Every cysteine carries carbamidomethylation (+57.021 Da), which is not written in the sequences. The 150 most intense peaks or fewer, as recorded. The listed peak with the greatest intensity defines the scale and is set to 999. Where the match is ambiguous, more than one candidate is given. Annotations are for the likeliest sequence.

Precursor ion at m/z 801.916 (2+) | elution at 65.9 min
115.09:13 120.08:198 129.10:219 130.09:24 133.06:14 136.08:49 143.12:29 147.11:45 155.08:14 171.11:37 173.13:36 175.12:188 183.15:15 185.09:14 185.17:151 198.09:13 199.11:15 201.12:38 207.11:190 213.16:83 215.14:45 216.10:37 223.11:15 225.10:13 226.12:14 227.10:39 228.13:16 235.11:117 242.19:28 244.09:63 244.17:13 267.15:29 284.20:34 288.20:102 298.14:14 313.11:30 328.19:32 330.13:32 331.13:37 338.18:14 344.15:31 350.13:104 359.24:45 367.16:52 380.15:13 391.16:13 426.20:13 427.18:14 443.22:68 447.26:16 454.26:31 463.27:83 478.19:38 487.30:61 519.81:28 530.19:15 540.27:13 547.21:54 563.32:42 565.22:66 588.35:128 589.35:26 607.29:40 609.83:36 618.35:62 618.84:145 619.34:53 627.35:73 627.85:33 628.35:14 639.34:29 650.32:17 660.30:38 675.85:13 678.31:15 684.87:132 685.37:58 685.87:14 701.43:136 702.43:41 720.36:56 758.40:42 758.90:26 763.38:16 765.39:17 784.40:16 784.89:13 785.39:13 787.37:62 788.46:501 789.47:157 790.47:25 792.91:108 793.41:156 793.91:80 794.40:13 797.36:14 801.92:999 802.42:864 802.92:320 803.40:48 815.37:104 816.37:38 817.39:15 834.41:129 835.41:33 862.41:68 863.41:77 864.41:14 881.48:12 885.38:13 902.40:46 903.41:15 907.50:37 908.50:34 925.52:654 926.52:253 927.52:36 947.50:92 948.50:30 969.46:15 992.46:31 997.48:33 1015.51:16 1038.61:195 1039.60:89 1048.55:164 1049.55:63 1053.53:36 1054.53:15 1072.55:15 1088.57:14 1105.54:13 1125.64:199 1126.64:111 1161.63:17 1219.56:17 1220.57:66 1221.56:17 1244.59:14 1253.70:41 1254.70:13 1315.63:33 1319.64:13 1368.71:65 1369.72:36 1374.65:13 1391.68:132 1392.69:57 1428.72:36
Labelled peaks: 175.12 is y1 | 288.20 is y2 | 359.24 is y3 | 487.30 is y4 | 588.35 is y5 | 701.43 is y6 | 788.46 is y7 | 925.52 is y8 | 463.27 is y8 2+ | 1038.61 is y9 | 519.81 is y9 2+ | 1125.64 is y10 | 563.32 is y10 2+ | 1253.70 is y11 | 627.35 is y11 2+ | 1368.71 is y12 | 684.87 is y12 2+ | 758.40 is y13 2+ | 235.11 is b2 | 350.13 is b3 | 478.19 is b4 | 565.22 is b5 | 678.31 is b6 | 815.37 is b7 | 902.40 is b8 | 1244.59 is b11 | 1315.63 is b12 | 1428.72 is b13 | 907.50 is y8-H2O | 908.50 is y8-NH3 | 454.26 is y8-H2O 2+ | 618.35 is y11-H2O 2+ | 618.84 is y11-NH3 2+ | 675.85 is y12-H2O 2+ | 547.21 is b5-H2O | 660.30 is b6-H2O | 797.36 is b7-H2O | 885.38 is b8-NH3 | 997.48 is b9-H2O | 207.11 is a2 | 650.32 is a6 | 787.37 is a7 | 792.91 is precursor-H2O 2+ | 793.41 is precursor-NH3 2+ | 801.92 is precursor 2+ | 173.13 is int. SL-CO | 198.09 is int. QS-H2O | 201.12 is int. SL | 215.14 is int. LT | 216.10 is int. QS | 225.10 is int. HS | 244.09 is int. N(+0.98)Q | 313.11 is int. N(+0.98)QS-H2O | 331.13 is int. N(+0.98)QS | 338.18 is int. SLH | 391.16 is int. FN(+0.98)Q | 120.08 is imm(F) | 589.35 is y5 13C | 619.34 is y11-NH3 2+ 13C | 627.85 is y11 2+ 13C | 628.35 is y11 2+ 13C2 | 685.37 is y12 2+ 13C | 685.87 is y12 2+ 13C2 | 702.43 is y6 13C | 758.90 is y13 2+ 13C | 789.47 is y7 13C | 790.47 is y7 13C2 | 793.91 is precursor-NH3 2+ 13C | 794.40 is precursor-NH3 2+ 13C2 | 802.42 is precursor 2+ 13C | 802.92 is precursor 2+ 13C2 | 816.37 is b7 13C | 903.41 is b8 13C | 926.52 is y8 13C | 1039.60 is y9 13C | 1126.64 is y10 13C | 1254.70 is y11 13C | 1369.72 is y12 13C
Top hit: SFN(+0.98)QSLHSLTQAIR, probability 0.99
Elemental formula: C69H111N21O23
Cleavages seen: 13 of 13
Taxon: Homo sapiens
Neutral mass: 1601.817 Da
Stretches of unproven order: none

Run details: Organism(s): Homo sapiens. Sample conditions: material: lung tissue; clinical group: adjacent non-malignant lung tissue; method: nanoLC-MS/MS, Q Exactive Plus, data-dependent, label-free. Digestion of the proteins employed trypsin. Fragmentation = HCD.